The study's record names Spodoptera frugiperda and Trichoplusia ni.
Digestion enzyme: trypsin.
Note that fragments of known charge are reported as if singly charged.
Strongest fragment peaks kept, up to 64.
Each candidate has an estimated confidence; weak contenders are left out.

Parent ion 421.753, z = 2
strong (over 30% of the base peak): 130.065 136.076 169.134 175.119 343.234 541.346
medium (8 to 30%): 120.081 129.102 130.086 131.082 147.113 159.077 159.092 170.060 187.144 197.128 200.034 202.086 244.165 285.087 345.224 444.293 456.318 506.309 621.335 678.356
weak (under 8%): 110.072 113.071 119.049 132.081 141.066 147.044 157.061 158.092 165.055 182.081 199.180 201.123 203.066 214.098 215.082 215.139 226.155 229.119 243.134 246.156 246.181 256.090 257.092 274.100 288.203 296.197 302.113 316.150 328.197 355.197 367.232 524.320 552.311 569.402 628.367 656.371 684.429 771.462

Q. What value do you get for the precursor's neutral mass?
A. Evaluating 2 × (m/z − 1.00728) gives 841.491 Da.

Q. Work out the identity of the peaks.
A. {"y1": 147.113, "y2": 246.181, "y3": 343.234, "y4": 456.318, "y5": 569.402, "y6": 684.429, "y7": 771.462, "b2": 159.077, "b3": 274.100, "y1-H2O": 129.102, "y1-NH3": 130.086, "b2-H2O": 141.066, "b3-H2O": 256.090, "a2": 131.082}

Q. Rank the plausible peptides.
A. ASDLLPVK (0.99)

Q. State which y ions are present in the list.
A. y1, y2, y3, y4, y5, y6 and y7.

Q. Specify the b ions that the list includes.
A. b2 and b3.